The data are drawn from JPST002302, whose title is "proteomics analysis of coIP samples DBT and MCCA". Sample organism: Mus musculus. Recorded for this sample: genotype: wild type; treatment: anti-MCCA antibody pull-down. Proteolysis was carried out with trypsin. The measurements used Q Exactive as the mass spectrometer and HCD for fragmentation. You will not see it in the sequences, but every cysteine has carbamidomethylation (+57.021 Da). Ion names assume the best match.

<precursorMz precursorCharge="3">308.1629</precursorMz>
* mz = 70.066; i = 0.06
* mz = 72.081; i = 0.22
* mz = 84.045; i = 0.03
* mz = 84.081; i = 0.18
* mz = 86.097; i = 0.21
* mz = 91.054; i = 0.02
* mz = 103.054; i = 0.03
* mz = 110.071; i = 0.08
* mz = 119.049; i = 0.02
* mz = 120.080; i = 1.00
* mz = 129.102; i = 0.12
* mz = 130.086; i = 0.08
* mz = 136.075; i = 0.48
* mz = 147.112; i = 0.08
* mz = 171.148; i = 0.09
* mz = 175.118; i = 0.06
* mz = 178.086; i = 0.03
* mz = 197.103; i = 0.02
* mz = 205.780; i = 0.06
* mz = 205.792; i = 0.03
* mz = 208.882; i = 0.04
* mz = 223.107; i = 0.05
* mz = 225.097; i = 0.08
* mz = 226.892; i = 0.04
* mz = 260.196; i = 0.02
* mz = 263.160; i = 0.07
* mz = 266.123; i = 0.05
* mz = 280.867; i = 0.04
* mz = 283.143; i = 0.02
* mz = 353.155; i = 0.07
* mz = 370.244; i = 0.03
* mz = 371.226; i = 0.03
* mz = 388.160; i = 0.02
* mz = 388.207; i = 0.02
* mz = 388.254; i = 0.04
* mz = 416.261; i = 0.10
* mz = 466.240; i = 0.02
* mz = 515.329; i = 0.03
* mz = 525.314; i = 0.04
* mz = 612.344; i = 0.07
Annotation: 147.112 y1; 260.196 y2; 388.254 y3; 525.314 y4; 263.160 y4(2+); 612.344 y5; 388.207 y6(2+); 129.102 y1-18; 130.086 y1-17; 370.244 y3-18; 371.226 y3-17; 283.143 a2; 197.103 internal SH-28; 225.097 internal SH; 266.123 internal HQ; 353.155 internal SHQ; 388.160 internal YSH; 466.240 internal SHQL; 84.045 Imm-Q-17; 84.081 Imm-K-17; 86.097 Imm-L/I; 110.071 Imm-H; 120.080 Imm-F; 136.075 Imm-Y
Sequence: FYSHQLK
Estimated probability: 99%
Mods: none
Mass error: -4.3 ppm
Explained intensity: 76%
Protein's organism: Mus musculus
Observed mass: 921.467 Da